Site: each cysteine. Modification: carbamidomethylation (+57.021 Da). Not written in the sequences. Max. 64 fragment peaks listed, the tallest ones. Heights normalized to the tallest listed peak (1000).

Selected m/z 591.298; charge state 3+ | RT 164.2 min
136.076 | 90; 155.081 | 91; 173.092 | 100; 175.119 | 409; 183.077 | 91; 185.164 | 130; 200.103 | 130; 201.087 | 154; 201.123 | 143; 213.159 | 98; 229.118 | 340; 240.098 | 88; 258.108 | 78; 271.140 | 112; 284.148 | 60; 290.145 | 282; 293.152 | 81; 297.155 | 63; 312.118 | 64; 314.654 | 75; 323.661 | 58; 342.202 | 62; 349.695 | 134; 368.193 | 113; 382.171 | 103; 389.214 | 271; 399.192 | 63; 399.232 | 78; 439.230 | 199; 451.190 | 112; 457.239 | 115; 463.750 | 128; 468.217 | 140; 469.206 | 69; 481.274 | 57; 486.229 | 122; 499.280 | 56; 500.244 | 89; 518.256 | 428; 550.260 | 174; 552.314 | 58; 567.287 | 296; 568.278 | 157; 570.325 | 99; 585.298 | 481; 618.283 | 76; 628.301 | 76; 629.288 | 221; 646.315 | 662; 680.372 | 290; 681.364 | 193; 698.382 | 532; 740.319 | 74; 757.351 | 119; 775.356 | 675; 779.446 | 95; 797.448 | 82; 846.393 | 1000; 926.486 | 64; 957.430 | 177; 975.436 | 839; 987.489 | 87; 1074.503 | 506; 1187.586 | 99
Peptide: QAAQSVIVEAEQEVDR
Est. probability: 99%
PTMs: none; Formula: C73H122N22O29; Calculated mass: 1770.8748 Da; Share of listed intensity explained: 80%; Bonds covered: 13 of 15; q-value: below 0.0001; Observed mass: 1770.872 Da
Matched peaks: 175.119 is y1 +R | 290.145 is y2 +D | 389.214 is y3 +V | 518.256 is y4 +E | 646.315 is y5 +Q | 323.661 is y5²⁺ | 775.356 is y6 +E | 846.393 is y7 +A | 975.436 is y8 +E | 1074.503 is y9 +V | 1187.586 is y10 +I | 200.103 is b2 +QA | 271.140 is b3 +A | 486.229 is b5 +QS | 585.298 is b6 +V | 698.382 is b7 +I | 797.448 is b8 +V | 926.486 is b9 +E | 500.244 is y4-H2O | 628.301 is y5-H2O | 629.288 is y5-NH3 | 314.654 is y5-H2O²⁺ | 757.351 is y6-H2O | 957.430 is y8-H2O | 183.077 is b2-NH3 | 382.171 is b4-NH3 | 468.217 is b5-H2O | 469.206 is b5-NH3 | 567.287 is b6-H2O | 680.372 is b7-H2O | 779.446 is b8-H2O | 173.092 is internal EA-CO | 185.164 is internal VI-CO | 201.087 is internal EA | 201.123 is internal VE-CO | 213.159 is internal VI | 229.118 is internal VE | 240.098 is internal EQ-H2O | 258.108 is internal EQ | 342.202 is internal IVE

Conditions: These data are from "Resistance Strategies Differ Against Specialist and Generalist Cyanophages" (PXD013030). Experimental condition: organism: Synechococcus; treatment: cyanophage infection. Proteolysis was carried out with trypsin. Acquisition: HCD on Q Exactive.